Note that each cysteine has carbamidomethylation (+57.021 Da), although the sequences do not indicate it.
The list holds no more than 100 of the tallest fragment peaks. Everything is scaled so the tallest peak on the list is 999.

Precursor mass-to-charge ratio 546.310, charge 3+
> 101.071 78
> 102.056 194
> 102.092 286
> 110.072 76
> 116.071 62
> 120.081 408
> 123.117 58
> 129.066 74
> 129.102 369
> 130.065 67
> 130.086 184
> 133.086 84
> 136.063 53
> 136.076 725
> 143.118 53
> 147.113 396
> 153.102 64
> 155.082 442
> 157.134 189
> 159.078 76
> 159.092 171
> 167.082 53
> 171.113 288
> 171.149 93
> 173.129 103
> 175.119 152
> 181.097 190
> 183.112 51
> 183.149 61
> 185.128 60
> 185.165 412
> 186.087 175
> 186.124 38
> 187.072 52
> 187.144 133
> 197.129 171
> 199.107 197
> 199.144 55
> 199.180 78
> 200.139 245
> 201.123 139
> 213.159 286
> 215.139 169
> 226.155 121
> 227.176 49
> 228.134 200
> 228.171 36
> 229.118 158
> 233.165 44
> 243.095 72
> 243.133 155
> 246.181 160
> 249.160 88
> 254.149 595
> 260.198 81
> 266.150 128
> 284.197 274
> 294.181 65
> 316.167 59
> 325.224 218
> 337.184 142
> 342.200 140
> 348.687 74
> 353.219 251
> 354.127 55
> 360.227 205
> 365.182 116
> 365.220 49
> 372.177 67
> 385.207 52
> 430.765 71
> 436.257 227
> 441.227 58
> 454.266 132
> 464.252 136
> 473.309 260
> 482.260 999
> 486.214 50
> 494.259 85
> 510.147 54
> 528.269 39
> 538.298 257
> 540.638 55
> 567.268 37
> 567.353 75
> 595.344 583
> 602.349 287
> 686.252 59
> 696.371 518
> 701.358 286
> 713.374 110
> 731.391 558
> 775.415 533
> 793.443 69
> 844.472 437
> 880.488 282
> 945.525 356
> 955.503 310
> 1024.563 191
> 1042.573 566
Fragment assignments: 147.113 (y1 +K), 246.181 (y2 +V), 360.227 (y3 +N), 473.309 (y4 +L), 602.349 (y5 +E), 731.391 (y6 +E), 844.472 (y7 +L), 945.525 (y8 +T), 1042.573 (y9 +P), 155.082 (b2 +PG), 254.149 (b3 +V), 353.219 (b4 +V), 482.260 (b5 +E), 595.344 (b6 +I), 793.443 (b8 +PT), 129.102 (y1-H2O), 130.086 (y1-NH3), 228.171 (y2-H2O), 713.374 (y6-H2O), 1024.563 (y9-H2O), 464.252 (b5-H2O), 226.155 (a3), 325.224 (a4), 454.266 (a5), 567.353 (a6), 540.638 (precursor-NH3^3), 342.200 (int VEI), 372.177 (int LEE), 385.207 (int GVVE), 102.056 (imm E)
Best candidate: PGVVEIPTLEELNVK
Estimated probability: 0.99
Alternative assignments: none in contention
Mods: none; Bonds covered: 13 of 14; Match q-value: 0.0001; From protein: NADH dehydrogenase [ubiquinone] 1 alpha subcomplex subunit 8 (ndufa8, Q6PC22); Residues: 2-16; Taxon: Danio rerio; Measured neutral mass: 1635.908 Da; Order taken from the database: P1-G2

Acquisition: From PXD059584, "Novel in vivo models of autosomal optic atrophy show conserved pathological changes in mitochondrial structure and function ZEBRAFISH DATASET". Organism of origin: Danio rerio. Experimental condition: material: larval heads. The digestion used trypsin. The mass spectrometer was Q Exactive. These are deconvoluted peaks, so an ion of higher charge, the precursor included, can appear at its 1+ m/z.